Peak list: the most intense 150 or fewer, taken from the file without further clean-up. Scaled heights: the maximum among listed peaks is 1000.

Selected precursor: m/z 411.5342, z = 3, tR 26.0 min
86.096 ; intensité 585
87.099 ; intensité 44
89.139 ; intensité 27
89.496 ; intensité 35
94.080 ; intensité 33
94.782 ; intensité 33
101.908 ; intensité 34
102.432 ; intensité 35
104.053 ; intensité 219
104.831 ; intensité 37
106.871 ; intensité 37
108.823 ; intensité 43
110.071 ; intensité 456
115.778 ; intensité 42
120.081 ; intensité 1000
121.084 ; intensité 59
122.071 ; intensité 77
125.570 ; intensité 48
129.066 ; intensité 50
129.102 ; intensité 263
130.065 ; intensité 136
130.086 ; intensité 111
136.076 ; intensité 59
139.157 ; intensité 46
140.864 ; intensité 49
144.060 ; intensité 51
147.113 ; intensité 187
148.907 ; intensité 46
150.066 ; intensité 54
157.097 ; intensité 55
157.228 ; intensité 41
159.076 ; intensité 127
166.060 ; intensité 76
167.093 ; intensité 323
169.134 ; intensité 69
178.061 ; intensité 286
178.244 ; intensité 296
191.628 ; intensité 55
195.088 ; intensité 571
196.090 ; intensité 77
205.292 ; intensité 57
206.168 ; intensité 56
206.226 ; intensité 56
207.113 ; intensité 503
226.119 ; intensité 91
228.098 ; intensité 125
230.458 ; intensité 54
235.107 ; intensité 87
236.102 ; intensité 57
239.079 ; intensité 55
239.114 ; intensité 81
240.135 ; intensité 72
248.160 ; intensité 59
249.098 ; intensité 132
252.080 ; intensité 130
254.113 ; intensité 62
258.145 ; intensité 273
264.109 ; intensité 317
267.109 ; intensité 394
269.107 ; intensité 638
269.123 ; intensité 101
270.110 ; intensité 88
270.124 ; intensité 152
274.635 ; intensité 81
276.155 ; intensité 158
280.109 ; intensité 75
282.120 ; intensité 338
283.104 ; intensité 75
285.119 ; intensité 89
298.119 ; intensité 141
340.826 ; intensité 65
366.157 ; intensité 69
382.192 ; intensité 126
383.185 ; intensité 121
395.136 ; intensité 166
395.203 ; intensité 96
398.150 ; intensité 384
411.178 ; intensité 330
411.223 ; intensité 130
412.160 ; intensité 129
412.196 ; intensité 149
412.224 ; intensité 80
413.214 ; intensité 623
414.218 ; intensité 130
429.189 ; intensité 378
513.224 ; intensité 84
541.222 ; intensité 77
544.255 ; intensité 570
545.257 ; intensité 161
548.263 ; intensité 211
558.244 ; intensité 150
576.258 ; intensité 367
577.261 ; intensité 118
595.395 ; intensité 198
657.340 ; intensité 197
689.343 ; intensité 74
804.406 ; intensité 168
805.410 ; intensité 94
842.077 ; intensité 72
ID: GHSFFIMHEK
Certainty: 0.99
Could also be: none close
PTMs: none; Elemental formula: C57H81N15O14S; Intensity explained: 67%; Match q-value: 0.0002; Precursor neutral mass: 1231.581 Da
Peaks accounted for:
120.081 immonium F
269.107 internal MH
413.214 y3
86.096 immonium L/I
195.088 b2
544.255 y4
207.113 y3^2
110.071 immonium H
267.109 internal HE
398.150 internal MHE
429.189 b4
576.258 b5
282.120 b3
167.093 a2
264.109 b3-18
258.145 y2-18
129.102 y1-18
104.053 immonium M
548.263 a5
657.340 y5
147.113 y1
804.406 y6
545.257 y4 M+1
276.155 y2
558.244 b5-18
249.098 internal HE-18
414.218 y3 M+1
382.192 internal IMH
577.261 b5 M+1
130.086 y1-17
395.203 y3-18
805.410 y6 M+1
270.110 internal MH M+1
235.107 internal SF
239.114 internal HE-28
196.090 b2 M+1
689.343 b6
121.084 immonium F M+1
87.099 immonium L/I M+1

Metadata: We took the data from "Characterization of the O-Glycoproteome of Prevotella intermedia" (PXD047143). The analysed material came from Prevotella intermedia ATCC 25611 = DSM 20706. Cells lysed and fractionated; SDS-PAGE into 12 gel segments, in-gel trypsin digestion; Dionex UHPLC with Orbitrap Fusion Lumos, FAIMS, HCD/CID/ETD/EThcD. Protein digestion was performed with trypsin. Spectra were recorded on Orbitrap Fusion Lumos using HCD fragmentation.